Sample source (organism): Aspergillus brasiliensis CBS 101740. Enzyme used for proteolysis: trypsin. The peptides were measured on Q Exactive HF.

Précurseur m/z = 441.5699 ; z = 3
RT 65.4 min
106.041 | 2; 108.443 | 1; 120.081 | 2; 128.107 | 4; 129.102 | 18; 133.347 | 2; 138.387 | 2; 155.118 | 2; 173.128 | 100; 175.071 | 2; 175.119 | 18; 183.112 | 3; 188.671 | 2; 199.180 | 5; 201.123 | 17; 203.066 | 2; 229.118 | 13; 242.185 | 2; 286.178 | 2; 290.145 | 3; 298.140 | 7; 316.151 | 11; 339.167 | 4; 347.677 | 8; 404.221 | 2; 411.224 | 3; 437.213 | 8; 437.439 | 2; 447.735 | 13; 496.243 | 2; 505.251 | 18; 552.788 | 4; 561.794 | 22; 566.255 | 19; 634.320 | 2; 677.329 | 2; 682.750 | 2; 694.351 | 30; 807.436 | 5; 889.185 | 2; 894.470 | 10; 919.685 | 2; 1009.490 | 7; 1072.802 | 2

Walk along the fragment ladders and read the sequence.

Precursor record: m/z 441.5699 | charge 3+ | neutral mass 1321.688 Da.

y ladder (C-terminus first), start = water + proton (19.018):
y1 175.119: +156.101 = R
y2 290.145: +115.026 = D
y3 437.213: +147.068 = F
y4 566.255: +129.042 = E
y5 694.351: +128.096 = K
y6 807.436: +113.085 = L/I
y7 894.470: +87.034 = S
y8 1009.490: +115.020 = D
Whole peptide (MH+) minus the last y ion: 313.21 = a gap of unknown composition

So far the sequence reads {313.21}DSLKEFDR, with masses in place of the unread parts. Read L as L or I.

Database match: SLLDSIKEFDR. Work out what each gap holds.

- SLL: calculated 313.200, observed 313.21
Calculated mass 1321.688 Da; observed 1321.688 Da.

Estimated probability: 99%
Ions assigned:
- 120.08: imm. F
- 173.13: a2
- 175.07: int(DS-CO)
- 175.12: y1
- 183.11: b2-H2O
- 201.12: b2
- 203.07: int(DS)
- 229.12: int(LD)
- 242.19: int(IK)
- 290.15: y2
- 298.14: int(LDS-H2O)
- 316.15: int(LDS)
- 339.17: y5-NH3 2+
- 347.68: y5 2+
- 404.22: y6 2+
- 411.22: b4-H2O
- 437.21: y3
- 447.74: y7 2+
- 496.24: y8-H2O 2+
- 505.25: y8 2+
- 552.79: y9-H2O 2+
- 561.79: y9 2+
- 566.26: y4
- 677.33: y5-NH3
- 694.35: y5
- 807.44: y6
- 894.47: y7
- 1009.49: y8